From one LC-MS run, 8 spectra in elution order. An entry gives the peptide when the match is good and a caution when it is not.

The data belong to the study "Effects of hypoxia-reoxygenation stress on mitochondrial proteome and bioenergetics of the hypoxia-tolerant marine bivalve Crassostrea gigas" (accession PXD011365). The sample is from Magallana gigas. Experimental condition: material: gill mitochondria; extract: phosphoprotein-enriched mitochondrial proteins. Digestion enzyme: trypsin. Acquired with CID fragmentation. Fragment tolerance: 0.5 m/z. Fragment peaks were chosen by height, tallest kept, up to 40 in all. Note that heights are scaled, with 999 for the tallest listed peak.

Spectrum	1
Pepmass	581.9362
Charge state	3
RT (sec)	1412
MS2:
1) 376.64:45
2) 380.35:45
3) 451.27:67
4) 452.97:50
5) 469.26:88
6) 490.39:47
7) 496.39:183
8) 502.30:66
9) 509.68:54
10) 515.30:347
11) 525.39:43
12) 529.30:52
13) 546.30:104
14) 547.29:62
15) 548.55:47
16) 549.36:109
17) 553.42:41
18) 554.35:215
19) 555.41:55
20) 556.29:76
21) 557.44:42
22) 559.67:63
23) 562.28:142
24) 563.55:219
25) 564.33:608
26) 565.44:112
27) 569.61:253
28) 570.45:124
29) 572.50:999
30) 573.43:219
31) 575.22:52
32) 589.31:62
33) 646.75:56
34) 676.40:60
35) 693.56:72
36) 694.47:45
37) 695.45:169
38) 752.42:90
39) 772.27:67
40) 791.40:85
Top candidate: EAGPPQGPEEPQQDHK (fairly high)
Precursor error: +0.4 ppm
Protein's organism: Magallana gigas
Neutral mass: 1742.787 Da
Order not shown by the fragments: E1-A2, G3-P4, Q6-G7, P8-E10, P11-K16
Fragment ions: {"515.30": "y14+++", "554.35": "y9++", "562.28": "b6-H2O+", "646.75": "y11++", "695.45": "y12++", "752.42": "y6+"}

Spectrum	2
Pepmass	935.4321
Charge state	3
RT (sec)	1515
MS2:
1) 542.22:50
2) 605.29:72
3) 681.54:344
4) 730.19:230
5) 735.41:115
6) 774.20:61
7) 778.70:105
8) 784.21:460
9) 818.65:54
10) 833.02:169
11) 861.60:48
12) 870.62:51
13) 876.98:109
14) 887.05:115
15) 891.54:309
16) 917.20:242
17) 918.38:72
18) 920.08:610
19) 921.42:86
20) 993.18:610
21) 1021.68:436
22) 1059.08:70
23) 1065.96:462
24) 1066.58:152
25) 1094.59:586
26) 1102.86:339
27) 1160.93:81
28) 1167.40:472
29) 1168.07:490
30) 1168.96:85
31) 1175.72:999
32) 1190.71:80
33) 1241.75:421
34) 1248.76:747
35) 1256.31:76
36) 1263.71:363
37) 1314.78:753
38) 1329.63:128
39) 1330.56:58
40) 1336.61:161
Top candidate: no peptide assigned
Neutral mass: 2803.274 Da

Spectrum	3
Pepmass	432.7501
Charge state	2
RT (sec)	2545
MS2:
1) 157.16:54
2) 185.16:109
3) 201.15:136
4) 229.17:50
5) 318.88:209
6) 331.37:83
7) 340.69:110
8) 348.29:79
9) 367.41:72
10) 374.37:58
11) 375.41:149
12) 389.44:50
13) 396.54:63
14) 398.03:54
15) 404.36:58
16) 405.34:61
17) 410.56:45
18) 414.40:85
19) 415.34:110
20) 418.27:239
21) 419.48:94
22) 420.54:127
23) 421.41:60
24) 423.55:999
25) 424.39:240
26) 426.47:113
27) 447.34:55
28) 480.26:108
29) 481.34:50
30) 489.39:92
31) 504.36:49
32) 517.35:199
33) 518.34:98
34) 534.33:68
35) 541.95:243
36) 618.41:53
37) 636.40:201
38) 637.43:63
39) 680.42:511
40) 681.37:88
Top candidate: LAYVSGVR (medium)
Neutral mass: 863.486 Da
Fragment ions: {"185.16": "b2+", "331.37": "y3+", "340.69": "y6++", "348.29": "b3+", "418.27": "y4+", "423.55": "prec-H2O++", "447.34": "b4+", "517.35": "y5+", "534.33": "b5+", "680.42": "y6+", "681.37": "y6+ isotope"}

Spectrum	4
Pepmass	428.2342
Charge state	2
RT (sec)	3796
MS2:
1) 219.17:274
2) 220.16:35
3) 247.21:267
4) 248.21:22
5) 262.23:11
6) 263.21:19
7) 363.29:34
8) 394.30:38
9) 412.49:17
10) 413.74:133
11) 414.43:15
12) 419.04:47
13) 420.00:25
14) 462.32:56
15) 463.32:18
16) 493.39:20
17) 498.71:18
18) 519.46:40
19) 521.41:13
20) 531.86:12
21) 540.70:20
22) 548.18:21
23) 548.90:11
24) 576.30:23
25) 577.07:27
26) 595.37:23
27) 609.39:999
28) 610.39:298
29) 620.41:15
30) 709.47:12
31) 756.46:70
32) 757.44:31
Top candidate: VFFVSEK (fairly high)
Precursor error: +0.0 ppm
Neutral mass: 854.454 Da
Order not shown by the fragments: S5-E6
Fragment ions: {"219.17": "a2+", "247.21": "b2+", "363.29": "y3+", "394.30": "b3+", "462.32": "y4+", "463.32": "y4+ isotope", "493.39": "b4+", "609.39": "y5+", "610.39": "y5+ isotope", "709.47": "b6+", "756.46": "y6+", "757.44": "y6+ isotope"}

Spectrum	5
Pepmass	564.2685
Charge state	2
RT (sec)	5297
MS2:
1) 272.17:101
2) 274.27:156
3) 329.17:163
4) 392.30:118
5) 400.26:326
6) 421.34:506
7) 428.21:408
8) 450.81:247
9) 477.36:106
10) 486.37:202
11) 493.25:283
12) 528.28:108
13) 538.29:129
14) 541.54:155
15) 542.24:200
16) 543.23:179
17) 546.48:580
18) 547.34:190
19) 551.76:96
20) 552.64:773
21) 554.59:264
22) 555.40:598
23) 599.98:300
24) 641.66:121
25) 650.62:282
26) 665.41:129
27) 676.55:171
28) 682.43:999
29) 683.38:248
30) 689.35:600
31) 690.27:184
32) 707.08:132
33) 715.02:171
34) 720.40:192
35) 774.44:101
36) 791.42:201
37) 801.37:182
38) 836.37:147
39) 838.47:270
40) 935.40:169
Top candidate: EC[+57.0215]GVNFFVR (fairly high)
Precursor error: -0.5 ppm
Neutral mass: 1126.522 Da
Order not shown by the fragments: E1-C2, G3-V4, N5-F6, V8-R9
Fragment ions: {"272.17": "b2-H2O+", "274.27": "y2+", "329.17": "b3-H2O+", "421.34": "y3+", "428.21": "b4-H2O+", "542.24": "b5-H2O+", "555.40": "prec-H2O++", "665.41": "y5-NH3+", "682.43": "y5+", "683.38": "y5+ isotope", "689.35": "b6-H2O+", "836.37": "b7-H2O+", "838.47": "y7+", "935.40": "b8-H2O+"}

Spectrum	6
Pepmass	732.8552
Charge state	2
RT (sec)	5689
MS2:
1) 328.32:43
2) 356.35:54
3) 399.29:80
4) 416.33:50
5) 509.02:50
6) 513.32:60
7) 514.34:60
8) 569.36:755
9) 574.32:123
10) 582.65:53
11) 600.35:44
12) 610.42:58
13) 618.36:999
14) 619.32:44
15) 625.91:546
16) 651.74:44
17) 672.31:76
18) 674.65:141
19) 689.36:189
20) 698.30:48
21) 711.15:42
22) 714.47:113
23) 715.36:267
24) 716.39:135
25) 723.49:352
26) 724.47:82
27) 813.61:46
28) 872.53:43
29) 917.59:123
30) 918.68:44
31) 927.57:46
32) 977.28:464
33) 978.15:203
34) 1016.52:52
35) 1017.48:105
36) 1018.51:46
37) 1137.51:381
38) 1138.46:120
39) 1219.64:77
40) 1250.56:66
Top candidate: none found
Neutral mass: 1463.696 Da

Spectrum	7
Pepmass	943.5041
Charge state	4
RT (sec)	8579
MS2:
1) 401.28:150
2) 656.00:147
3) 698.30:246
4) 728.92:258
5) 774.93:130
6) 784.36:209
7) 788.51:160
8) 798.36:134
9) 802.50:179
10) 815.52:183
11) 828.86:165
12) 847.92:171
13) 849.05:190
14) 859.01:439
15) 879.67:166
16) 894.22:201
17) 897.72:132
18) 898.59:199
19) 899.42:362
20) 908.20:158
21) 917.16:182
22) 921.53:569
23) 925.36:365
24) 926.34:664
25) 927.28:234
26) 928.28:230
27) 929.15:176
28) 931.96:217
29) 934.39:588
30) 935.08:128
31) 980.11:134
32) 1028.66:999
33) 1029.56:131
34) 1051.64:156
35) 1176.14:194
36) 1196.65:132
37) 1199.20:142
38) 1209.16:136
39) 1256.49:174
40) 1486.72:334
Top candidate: no reliable match
Neutral mass: 3769.987 Da

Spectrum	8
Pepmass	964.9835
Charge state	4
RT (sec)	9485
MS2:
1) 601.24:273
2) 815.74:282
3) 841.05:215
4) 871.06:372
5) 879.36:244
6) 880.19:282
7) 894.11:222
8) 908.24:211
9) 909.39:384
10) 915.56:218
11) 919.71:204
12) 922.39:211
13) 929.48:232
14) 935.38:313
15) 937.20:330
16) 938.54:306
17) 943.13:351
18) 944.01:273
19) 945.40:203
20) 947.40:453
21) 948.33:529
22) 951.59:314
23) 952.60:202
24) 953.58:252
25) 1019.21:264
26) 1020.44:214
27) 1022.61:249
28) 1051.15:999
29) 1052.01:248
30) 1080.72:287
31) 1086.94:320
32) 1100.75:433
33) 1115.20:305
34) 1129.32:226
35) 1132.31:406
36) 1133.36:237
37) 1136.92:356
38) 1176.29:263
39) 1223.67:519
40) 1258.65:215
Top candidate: no peptide assigned
Neutral mass: 3855.905 Da